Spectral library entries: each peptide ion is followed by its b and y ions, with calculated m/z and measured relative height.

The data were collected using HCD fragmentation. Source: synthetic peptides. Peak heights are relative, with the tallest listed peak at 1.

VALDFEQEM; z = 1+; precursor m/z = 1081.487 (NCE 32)
(150.058 0.53)(y1) (171.113 0.87)(b2) (279.101 0.14)(y2)
(284.197 0.55)(b3) (399.224 1.00)(b4) (407.159 0.27)(y3)
(546.292 0.21)(b5) (675.335 0.29)(b6) (803.393 0.12)(b7)
(932.436 0.07)(b8)

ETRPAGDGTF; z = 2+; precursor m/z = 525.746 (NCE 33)
(166.086 1.00)(y1) (267.134 0.14)(y2) (387.199 0.20)(b3)
(392.683 0.04)(b8²⁺) (443.207 0.04)(b9²⁺) (555.289 0.05)(b5)
(612.310 0.06)(b6) (664.294 0.04)(y7) (727.337 0.31)(b7)
(784.358 0.50)(b8) (820.395 0.06)(y8) (885.406 0.50)(b9)

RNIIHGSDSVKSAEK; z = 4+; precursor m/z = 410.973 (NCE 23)
(147.113 0.43)(y1) (217.616 0.03)(y4²⁺) (249.163 0.03)(b4²⁺)
(271.151 0.06)(b2) (276.155 0.04)(y2) (281.663 0.19)(y5²⁺)
(317.693 0.42)(b5²⁺) (331.198 0.03)(y6²⁺) (346.204 0.07)(b6²⁺)
(347.193 0.07)(y3) (374.714 0.57)(y7²⁺) (382.191 0.56)(y11³⁺)
(384.235 0.74)(b3) (389.720 0.08)(b7²⁺) (403.223 0.07)(b11³⁺)
(419.886 0.05)(y12³⁺) (432.227 0.10)(y8²⁺) (432.234 0.10)(b12³⁺)
(434.225 0.68)(y4) (447.233 0.97)(b8²⁺) (455.913 0.12)(b13³⁺)
(475.743 0.07)(y9²⁺) (490.749 0.84)(b9²⁺) (497.319 0.63)(b4)
(498.927 0.60)(b14³⁺) (504.254 0.85)(y10²⁺) (540.283 0.25)(b10²⁺)
(562.320 0.26)(y5) (572.783 1.00)(y11²⁺) (604.331 0.07)(b11²⁺)
(629.325 0.03)(y12²⁺) (634.378 0.04)(b5) (950.479 0.01)(y9)
(1007.500 0.03)(y10)

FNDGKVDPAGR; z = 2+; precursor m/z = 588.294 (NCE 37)
(175.119 0.05)(y1) (232.140 0.02)(y2) (262.119 0.06)(b2)
(303.178 0.01)(y3) (371.714 0.01)(y7²⁺) (377.146 0.04)(b3)
(400.225 1.00)(y8²⁺) (400.230 1.00)(y4) (434.167 0.01)(b4)
(457.738 0.03)(y9²⁺) (514.760 0.04)(y10²⁺) (515.257 0.15)(y5)
(562.262 0.01)(b5) (614.326 0.18)(y6) (661.330 0.02)(b6)
(742.421 0.03)(y7) (776.357 0.03)(b7) (799.442 0.09)(y8)
(914.469 0.07)(y9) (1028.512 0.01)(y10)

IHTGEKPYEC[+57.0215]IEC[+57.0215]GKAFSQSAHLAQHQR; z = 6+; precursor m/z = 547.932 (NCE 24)
(175.119 0.03)(y1) (220.622 0.06)(y3²⁺) (251.150 1.00)(b2)
(297.163 0.09)(y7³⁺) (303.178 0.13)(y2) (320.170 0.03)(y5²⁺)
(320.842 0.03)(y8³⁺) (349.853 0.04)(y9³⁺) (352.198 0.11)(b3)
(376.712 0.09)(y6²⁺) (382.208 0.01)(b7²⁺) (421.550 0.02)(y11³⁺)
(440.236 0.08)(y3) (445.241 0.34)(y7²⁺) (463.740 0.02)(b8²⁺)
(470.573 0.03)(y12³⁺) (480.760 0.09)(y8²⁺) (494.252 0.09)(y13³⁺)
(528.261 0.05)(b9²⁺) (536.950 0.03)(y14³⁺) (538.262 0.08)(b5)
(555.957 0.06)(y15³⁺) (568.295 0.02)(y4) (608.277 0.30)(b10²⁺)
(609.301 0.26)(y16³⁺) (639.332 0.05)(y5) (652.315 0.20)(y17³⁺)
(664.819 0.04)(b11²⁺) (666.357 0.03)(b6) (674.313 0.03)(b17³⁺)
(690.010 0.08)(y18³⁺) (703.324 0.05)(b18³⁺) (705.355 0.02)(y12²⁺)
(729.340 0.05)(b12²⁺) (743.353 0.07)(y19³⁺) (752.416 0.02)(y6)
(786.367 0.02)(y20³⁺) (873.073 0.03)(y22³⁺)

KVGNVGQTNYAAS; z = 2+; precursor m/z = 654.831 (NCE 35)
(106.050 0.46)(y1) (177.087 0.55)(y2) (228.171 0.09)(b2)
(399.235 0.10)(b4) (449.741 0.21)(b9²⁺) (498.303 0.23)(b5)
(531.272 0.76)(b10²⁺) (566.791 0.09)(b11²⁺) (683.383 0.29)(b7)
(784.431 0.22)(b8) (898.474 1.00)(b9) (1061.537 0.26)(b10)
(1132.575 0.23)(b11)

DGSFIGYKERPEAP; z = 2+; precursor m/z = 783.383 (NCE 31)
(116.071 0.31)(y1) (260.088 0.31)(b3) (407.156 0.38)(b4)
(580.309 0.20)(y10²⁺) (725.852 0.52)(b13²⁺) (725.870 0.52)(y13²⁺)
(826.442 0.34)(y7) (989.505 0.31)(y8) (1046.526 1.00)(y9)
(1159.611 0.27)(y10)

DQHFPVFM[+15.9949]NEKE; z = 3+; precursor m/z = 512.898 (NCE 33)
(148.060 0.20)(y1) (244.093 0.09)(b2) (264.614 0.04)(b4²⁺)
(276.155 0.26)(y2) (313.140 0.24)(b5²⁺) (333.642 0.02)(y5²⁺)
(362.674 0.03)(b6²⁺) (381.152 0.56)(b3) (405.198 0.09)(y3)
(407.176 0.13)(y6²⁺) (436.208 0.02)(b7²⁺) (519.241 0.30)(y4)
(528.220 1.00)(b4) (625.273 0.21)(b5) (666.276 0.37)(y5)
(724.341 0.36)(b6) (813.345 0.37)(y6) (871.410 0.07)(b7)
(912.413 0.03)(y7)

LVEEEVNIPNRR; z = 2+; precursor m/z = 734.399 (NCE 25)
(175.119 0.40)(y1) (213.160 0.18)(b2) (342.202 0.07)(b3)
(434.759 0.61)(y7²⁺) (471.245 0.08)(b4) (499.281 0.65)(y8²⁺)
(542.316 0.27)(y4) (563.802 1.00)(y9²⁺) (600.288 0.23)(b5)
(628.323 0.30)(y10²⁺) (655.400 0.09)(y5) (677.857 0.11)(y11²⁺)
(699.356 0.14)(b6) (769.443 0.09)(y6) (813.399 0.11)(b7)
(868.511 0.10)(y7) (926.483 0.32)(b8) (1293.680 0.22)(b11)

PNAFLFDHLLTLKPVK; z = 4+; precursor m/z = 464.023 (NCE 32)
(147.113 0.35)(y1) (172.121 0.13)(y3²⁺) (212.103 0.39)(b2)
(246.181 0.14)(y2) (283.140 0.40)(b3) (343.234 1.00)(y3)
(350.234 0.09)(y9³⁺) (388.576 0.04)(y10³⁺) (430.208 0.29)(b4)
(437.599 0.03)(y11³⁺) (456.318 0.04)(y8²⁺) (471.329 0.20)(y4)
(471.727 0.33)(b8²⁺) (475.294 0.06)(y12³⁺) (524.317 0.03)(y13³⁺)
(524.847 0.25)(y9²⁺) (528.269 0.16)(b9²⁺) (543.293 0.13)(b5)
(582.361 0.26)(y10²⁺) (584.413 0.10)(y5) (635.335 0.05)(b11²⁺)
(655.895 0.31)(y11²⁺) (685.461 0.25)(y6) (712.437 0.43)(y12²⁺)
(785.971 0.21)(y13²⁺) (798.545 0.32)(y7) (805.388 0.07)(b7)
(821.490 0.05)(y14²⁺) (911.629 0.12)(y8) (942.447 0.07)(b8)
(1048.688 0.03)(y9) (1055.531 0.03)(b9)

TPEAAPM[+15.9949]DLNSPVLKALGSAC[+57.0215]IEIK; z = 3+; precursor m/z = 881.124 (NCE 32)
(147.113 0.31)(y1) (199.108 0.68)(b2) (260.197 0.49)(y2)
(328.150 0.64)(b3) (389.239 0.23)(y3) (399.187 0.91)(b4)
(470.225 0.89)(b5) (502.324 0.13)(y4) (595.334 0.12)(y11²⁺)
(662.354 0.20)(y5) (733.391 0.07)(y6) (749.937 0.16)(y14²⁺)
(820.423 0.20)(y7) (826.422 0.08)(b16²⁺) (829.340 0.10)(b8)
(850.474 0.09)(y16²⁺) (877.445 0.79)(y8) (907.016 0.13)(y17²⁺)
(964.530 0.13)(y18²⁺) (990.529 0.51)(y9) (1061.566 0.75)(y10)
(1070.524 0.10)(b21²⁺) (1086.574 1.00)(y20²⁺) (1122.092 0.17)(y21²⁺)
(1157.611 0.22)(y22²⁺) (1189.661 0.50)(y11) (1222.132 0.10)(y23²⁺)
(1302.745 0.31)(y12) (1498.866 0.36)(y14) (1585.898 0.10)(y15)

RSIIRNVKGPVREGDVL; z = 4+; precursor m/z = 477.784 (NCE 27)
(132.102 0.15)(y1) (231.170 0.01)(y2) (313.708 0.01)(b5²⁺)
(323.210 0.01)(b8³⁺) (342.217 0.01)(b9³⁺) (370.730 0.01)(b6²⁺)
(374.568 0.01)(b10³⁺) (407.591 0.01)(b11³⁺) (442.745 0.01)(y8²⁺)
(459.625 0.01)(b12³⁺) (471.256 0.01)(y9²⁺) (484.312 0.02)(b8²⁺)
(502.639 0.01)(b13³⁺) (512.822 0.01)(b9²⁺) (521.646 0.01)(b14³⁺)
(559.988 1.00)(b15³⁺) (584.676 0.01)(y16³⁺) (593.011 0.55)(b16³⁺)
(688.362 0.01)(y6) (884.484 0.01)(y8) (941.505 0.01)(y9)

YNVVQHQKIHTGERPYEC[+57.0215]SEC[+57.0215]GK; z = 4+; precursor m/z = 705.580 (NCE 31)
(147.113 0.11)(y1) (204.134 0.10)(y2) (278.114 1.00)(b2)
(364.165 0.14)(y3) (377.182 0.31)(b3) (476.250 0.04)(b4)
(499.264 0.04)(b8²⁺) (555.806 0.07)(b9²⁺) (570.572 0.11)(y14³⁺)
(604.309 0.03)(b5) (608.266 0.05)(y15³⁺) (624.336 0.07)(b10²⁺)
(650.965 0.04)(y16³⁺) (693.651 0.06)(y17³⁺) (736.301 0.14)(y12²⁺)
(739.337 0.42)(y18³⁺) (741.368 0.03)(b6) (782.023 0.19)(y19³⁺)
(786.825 0.27)(y13²⁺) (815.046 0.79)(y20³⁺) (819.385 0.12)(b20³⁺)
(848.069 0.56)(y21³⁺) (855.354 0.25)(y14²⁺) (886.083 0.31)(y22³⁺)
(911.896 0.14)(y15²⁺) (975.943 0.11)(y16²⁺) (1039.973 0.06)(y17²⁺)
(1108.502 0.09)(y18²⁺)